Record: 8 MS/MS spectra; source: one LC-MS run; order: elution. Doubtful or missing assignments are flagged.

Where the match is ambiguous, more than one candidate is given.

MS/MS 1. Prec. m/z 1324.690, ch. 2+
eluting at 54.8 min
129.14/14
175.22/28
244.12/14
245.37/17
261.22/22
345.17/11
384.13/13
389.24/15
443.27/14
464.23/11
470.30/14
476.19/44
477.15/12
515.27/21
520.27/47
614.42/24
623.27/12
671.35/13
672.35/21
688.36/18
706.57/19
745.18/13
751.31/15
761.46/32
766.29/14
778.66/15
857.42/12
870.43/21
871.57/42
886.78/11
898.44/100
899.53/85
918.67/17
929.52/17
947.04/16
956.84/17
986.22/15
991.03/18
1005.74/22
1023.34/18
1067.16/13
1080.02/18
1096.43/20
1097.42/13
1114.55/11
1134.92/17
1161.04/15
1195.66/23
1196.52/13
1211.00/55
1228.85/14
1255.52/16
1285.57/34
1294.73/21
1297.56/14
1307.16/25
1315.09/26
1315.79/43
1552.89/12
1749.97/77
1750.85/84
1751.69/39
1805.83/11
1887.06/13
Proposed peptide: KVTSVVFHPSQELVFSSSPDSTIR as its M+1 isotope - 85%
Share of listed intensity explained: 43%
Neutral mass: 2647.365 Da (M+1 peak)
Order taken from the database: K1-V5, P9-L13, F15-S18, P19-D20, T22-I23
Peak labels:
y1	175.22
y3	389.24
y4	476.19
y4 iso1	477.15
b5	515.27
b6	614.42
y6-NH3	671.35
y6	688.36
b7	761.46
a8	870.43
b8	898.44
y19 2+	1067.16
y10	1096.43
y10 iso1	1097.42
y11	1195.66
y11 iso1	1196.52
y22 2+ or b11	1211.00
precursor-H2O 2+	1315.09
y16	1749.97
y16 iso1	1750.85
y17	1887.06

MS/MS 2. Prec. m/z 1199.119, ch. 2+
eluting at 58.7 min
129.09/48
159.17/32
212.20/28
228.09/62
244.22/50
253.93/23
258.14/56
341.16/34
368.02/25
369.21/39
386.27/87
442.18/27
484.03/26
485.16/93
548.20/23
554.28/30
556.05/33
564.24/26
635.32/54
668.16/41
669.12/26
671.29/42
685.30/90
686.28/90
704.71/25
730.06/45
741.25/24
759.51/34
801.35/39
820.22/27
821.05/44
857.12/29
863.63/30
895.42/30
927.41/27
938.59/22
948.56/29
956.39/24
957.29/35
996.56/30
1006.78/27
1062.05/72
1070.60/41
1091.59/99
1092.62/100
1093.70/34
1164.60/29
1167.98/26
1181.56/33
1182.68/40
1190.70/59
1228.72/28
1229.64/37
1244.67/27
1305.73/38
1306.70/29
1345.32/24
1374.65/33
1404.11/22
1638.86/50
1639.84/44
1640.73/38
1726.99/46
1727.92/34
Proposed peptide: SAVQVWSPAN[+0.9840]QHPVFLATGTSAK - 35%; SAVQVWSPANQ[+0.9840]HPVFLATGTSAK - 25%
The site of the modification is ambiguous.
Neutral mass: 2396.223 Da
Peak labels, taking the likeliest candidate:
y1-H2O	129.09
imm(W)	159.17
b3	258.14
b4-NH3	369.21
b4	386.27
b5	485.16
y6	564.24
y7	635.32
b6	671.29
b7-NH3	741.25
y16 2+	820.22
y9	895.42
y18 2+	957.29
b19 2+	996.56
y19 2+	1006.78
y20 2+	1070.60
y11	1091.59
y12	1228.72
y16	1639.84
y16 iso1	1640.73
y17	1726.99
y17 iso1	1727.92

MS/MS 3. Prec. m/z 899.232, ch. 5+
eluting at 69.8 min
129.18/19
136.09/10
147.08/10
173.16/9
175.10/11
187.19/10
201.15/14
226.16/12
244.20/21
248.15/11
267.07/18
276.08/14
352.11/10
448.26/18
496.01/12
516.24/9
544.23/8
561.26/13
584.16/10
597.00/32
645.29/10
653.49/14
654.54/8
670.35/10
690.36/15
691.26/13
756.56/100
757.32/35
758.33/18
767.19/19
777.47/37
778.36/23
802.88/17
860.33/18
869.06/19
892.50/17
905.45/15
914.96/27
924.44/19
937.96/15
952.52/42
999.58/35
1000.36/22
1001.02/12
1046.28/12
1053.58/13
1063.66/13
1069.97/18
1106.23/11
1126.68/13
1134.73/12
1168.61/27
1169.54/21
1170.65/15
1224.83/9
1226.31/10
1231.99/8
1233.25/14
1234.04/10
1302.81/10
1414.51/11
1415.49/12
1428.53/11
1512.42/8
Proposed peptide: HENYTIVEQSLTDHNTDPIMHQHLPGQSVDEFSEISITK as its M+2 isotope - 95%
Share of listed intensity explained: 36%
Neutral mass: 4491.124 Da (M+2 peak)
Order taken from the database: H1-E2, N3-Y4, I6-D17, P18-Q22, H23-L24, P25-V29, S36-I37
Peak labels:
y1-H2O	129.18
imm(Y)	136.09
y1	147.08
y2	248.15
b2	267.07
y4	448.26
a4	516.24
b4	544.23
y5	561.26
b5	645.29
y6	690.36
y7	777.47
y7 iso1	778.36
b22 3+	869.06
y8	924.44
b24 3+	952.52
b17 2+	999.58
y9	1053.58
y10	1168.61
y10 iso1	1169.54
b22 2+	1302.81

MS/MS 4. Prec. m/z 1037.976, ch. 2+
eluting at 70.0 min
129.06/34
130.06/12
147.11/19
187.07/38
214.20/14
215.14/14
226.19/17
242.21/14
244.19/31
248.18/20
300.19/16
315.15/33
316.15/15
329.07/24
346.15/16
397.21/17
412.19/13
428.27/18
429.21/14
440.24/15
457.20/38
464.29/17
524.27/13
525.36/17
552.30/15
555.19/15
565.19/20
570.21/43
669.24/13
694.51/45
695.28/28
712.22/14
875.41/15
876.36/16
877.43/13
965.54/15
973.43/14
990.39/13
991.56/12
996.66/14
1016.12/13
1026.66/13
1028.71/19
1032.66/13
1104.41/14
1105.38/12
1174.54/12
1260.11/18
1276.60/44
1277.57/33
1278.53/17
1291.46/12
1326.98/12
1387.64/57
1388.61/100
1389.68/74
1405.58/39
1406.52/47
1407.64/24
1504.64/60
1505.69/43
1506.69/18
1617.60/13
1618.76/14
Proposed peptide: AAGEQIVEGDNDYFTCITK as its M+1 isotope - 95%
Share of listed intensity explained: 40%
Neutral mass: 2073.937 Da (M+1 peak)
Order taken from the database: A1-E4, G9-D10, C16-I17
Peak labels:
y1-H2O	129.06
y1	147.11
y2	248.18
b4	329.07
b5-NH3	440.24
b5	457.20
y4	464.29
b6-H2O	552.30
y5	565.19
b6	570.21
b7	669.24
y6	712.22
y7	875.41
y8-NH3	973.43
y8	990.39
precursor-H2O 2+	1028.71
y9	1104.41
y9 iso1	1105.38
y11	1276.60
y11 iso1	1277.57
y12	1405.58
y13	1504.64
y13 iso1	1505.69
y14	1617.60
y14 iso1	1618.76

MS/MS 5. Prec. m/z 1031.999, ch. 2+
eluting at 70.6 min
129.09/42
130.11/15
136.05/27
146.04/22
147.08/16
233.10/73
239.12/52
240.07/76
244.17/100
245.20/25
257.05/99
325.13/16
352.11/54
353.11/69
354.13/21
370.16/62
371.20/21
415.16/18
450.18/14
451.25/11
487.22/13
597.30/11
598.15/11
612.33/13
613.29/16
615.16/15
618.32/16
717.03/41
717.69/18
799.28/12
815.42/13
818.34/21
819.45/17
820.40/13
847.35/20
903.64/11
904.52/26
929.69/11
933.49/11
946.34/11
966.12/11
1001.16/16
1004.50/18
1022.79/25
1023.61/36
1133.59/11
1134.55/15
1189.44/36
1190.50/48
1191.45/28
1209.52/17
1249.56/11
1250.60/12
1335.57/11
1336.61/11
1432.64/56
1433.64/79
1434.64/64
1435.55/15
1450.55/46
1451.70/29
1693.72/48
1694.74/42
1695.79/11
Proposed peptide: QQLPYPSDDSLSLMQDPK as its M+1 isotope - 99%
Share of listed intensity explained: 49%
From protein: Glutathione peroxidase (gpx1.L, A0A8J0Q3V1)
Neutral mass: 2061.983 Da (M+1 peak)
Order taken from the database: P4-Y5, S7-D8, D9-L11, S12-L13, Q15-D16, P17-K18
Peak labels:
y1-H2O	129.09
imm(Y)	136.05
b2-H2O	239.12
b2-NH3	240.07
y2	244.17
b2	257.05
b3-H2O	352.11
b3-NH3	353.11
b3-NH3 iso1	354.13
b3	370.16
b3 iso1	371.20
b4-NH3	450.18
y4	487.22
b5-H2O	612.33
b5-NH3	613.29
y5	618.32
y13 2+	717.03
y7	818.34
y15 2+	847.35
y16 2+	903.64
precursor-H2O 2+	1022.79
y10	1133.59
y12	1335.57
y12 iso1	1336.61
y13	1432.64

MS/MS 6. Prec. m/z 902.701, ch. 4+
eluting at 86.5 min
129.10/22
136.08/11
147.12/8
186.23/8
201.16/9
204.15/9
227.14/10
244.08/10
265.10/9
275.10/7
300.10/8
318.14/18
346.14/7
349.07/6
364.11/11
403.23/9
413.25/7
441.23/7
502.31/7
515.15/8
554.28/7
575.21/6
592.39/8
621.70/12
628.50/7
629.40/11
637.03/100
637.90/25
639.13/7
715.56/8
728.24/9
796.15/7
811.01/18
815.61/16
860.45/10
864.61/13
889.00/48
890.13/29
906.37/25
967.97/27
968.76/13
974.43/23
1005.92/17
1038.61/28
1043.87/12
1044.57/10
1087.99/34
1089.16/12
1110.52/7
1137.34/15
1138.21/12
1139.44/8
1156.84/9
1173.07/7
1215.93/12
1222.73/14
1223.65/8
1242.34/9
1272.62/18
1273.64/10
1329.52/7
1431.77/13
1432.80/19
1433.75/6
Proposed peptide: EAQATDCLLTPVSCDATPKAASCGKAAIAIVEETTK as its M+1 isotope - 90%
Share of listed intensity explained: 18%
Neutral mass: 3606.775 Da (M+1 peak)
Order taken from the database: E1-A2, Q3-S13, D15-A27, I28-I30, V31-E33
Peak labels:
y1-H2O	129.10
y1	147.12
b2	201.16
y3	349.07
y9 2+	502.31
b30 3+	967.97
b21 2+ or b32 3+	1043.87
y22 2+ or b22 2+	1087.99
b25-H2O 2+	1222.73
b13	1329.52
b14	1432.80

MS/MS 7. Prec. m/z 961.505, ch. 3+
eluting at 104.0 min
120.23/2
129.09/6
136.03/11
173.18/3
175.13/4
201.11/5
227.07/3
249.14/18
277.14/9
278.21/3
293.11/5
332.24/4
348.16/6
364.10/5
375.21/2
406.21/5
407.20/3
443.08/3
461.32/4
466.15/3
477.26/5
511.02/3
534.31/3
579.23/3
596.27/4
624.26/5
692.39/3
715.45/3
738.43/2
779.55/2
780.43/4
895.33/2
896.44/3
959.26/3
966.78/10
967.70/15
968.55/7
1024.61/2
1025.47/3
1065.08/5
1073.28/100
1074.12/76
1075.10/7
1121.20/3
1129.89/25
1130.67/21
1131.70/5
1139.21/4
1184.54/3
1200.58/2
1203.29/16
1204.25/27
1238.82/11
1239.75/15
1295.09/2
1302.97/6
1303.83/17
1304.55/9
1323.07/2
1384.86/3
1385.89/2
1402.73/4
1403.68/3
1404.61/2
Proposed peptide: LYEAFLPDNFIRPQTDQAVEVFIR as its M+1 isotope - 98%
Share of listed intensity explained: 43%
Neutral mass: 2881.493 Da (M+1 peak)
Order taken from the database: L1-Y2, N9-R12, P13-V19, V21-I23
Peak labels:
imm(F)	120.23
imm(Y)	136.03
y1	175.13
a2	249.14
b2	277.14
y5 2+	332.24
b3	406.21
b4	477.26
y4	534.31
b5	624.26
y16 2+	966.78
y17 2+	1024.61
y18 2+	1073.28
y19 2+	1129.89
y20 2+	1203.29
y21 2+	1238.82
y12	1402.73
y12 iso1	1403.68

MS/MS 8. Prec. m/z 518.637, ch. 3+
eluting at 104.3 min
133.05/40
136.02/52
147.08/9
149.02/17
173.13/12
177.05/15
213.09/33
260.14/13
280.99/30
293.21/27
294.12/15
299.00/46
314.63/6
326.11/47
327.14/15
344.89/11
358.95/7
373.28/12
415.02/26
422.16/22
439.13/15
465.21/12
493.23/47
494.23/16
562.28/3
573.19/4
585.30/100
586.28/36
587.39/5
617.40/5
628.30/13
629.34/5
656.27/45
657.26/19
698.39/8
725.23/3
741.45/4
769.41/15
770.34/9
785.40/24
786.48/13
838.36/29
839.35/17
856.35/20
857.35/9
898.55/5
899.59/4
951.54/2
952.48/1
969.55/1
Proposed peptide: PPVQAYLSIPDIIK - 99%
Share of listed intensity explained: 62%
From protein: Pyruvate carboxylase (pc.L, A0A974D4L2)
Neutral mass: 1552.889 Da
Cleavage: one end was not made by the enzyme
Order taken from the database: P1-Q4, P10-D11
Peak labels:
imm(Y)	136.02
y1	147.08
b2-H2O	177.05
y2	260.14
y5 2+	293.21
y3	373.28
b4	422.16
a5	465.21
b5	493.23
b5 iso1	494.23
y5	585.30
y5 iso1	586.28
a6	628.30
b6	656.27
b6 iso1	657.26
y6	698.39
b7	769.41
b7 iso1	770.34
y7	785.40
y7 iso1	786.48
b8-H2O	838.36
b8-H2O iso1	839.35
b8	856.35
b8 iso1	857.35
y8	898.55
b9-H2O	951.54
b9	969.55

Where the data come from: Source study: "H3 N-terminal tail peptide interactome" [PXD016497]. The material is from Xenopus laevis. Sample conditions: material: egg extract; extract: biotinylated H3.3 N-terminal tail peptide pull-down, streptavidin beads. Proteolytic enzyme: trypsin. Spectra were recorded on Orbitrap Fusion using HCD fragmentation. Fragments were measured at unit resolution, so match them within 0.5 m/z.